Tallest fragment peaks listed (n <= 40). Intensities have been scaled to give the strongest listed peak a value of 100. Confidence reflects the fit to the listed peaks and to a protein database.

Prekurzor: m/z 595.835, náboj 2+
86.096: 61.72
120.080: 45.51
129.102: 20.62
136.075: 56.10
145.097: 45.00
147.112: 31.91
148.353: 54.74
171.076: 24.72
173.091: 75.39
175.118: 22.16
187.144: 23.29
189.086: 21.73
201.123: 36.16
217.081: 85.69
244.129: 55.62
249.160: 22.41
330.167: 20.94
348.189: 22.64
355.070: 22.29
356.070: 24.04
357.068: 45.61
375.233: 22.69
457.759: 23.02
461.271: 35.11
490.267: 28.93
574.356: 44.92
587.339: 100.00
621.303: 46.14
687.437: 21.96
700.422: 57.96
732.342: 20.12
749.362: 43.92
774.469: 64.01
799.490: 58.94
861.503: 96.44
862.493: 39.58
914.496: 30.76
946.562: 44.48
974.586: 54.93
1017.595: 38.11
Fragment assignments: y1 at 147.112 | y3 at 348.189 | y4 at 461.271 | y5 at 574.356 | y6 at 687.437 | y7 at 774.469 | y8 at 861.503 | y9 at 974.586 | b2 at 217.081 | b3 at 330.167 | y1-H2O at 129.102 | a2 at 189.086 | immonium L/I at 86.096
Candidates, best first: {"TDLSSILLNSK": "99%"}
Molecular formula: C51H91N13O19; Calculated mass: 1189.6554 Da; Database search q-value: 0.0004; Residues whose order the peaks leave open: T1-D2, N9-S10

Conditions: Sample details: organism: Saccharomyces cerevisiae. For digestion, trypsin was used. For these spectra the fragmentation method was HCD.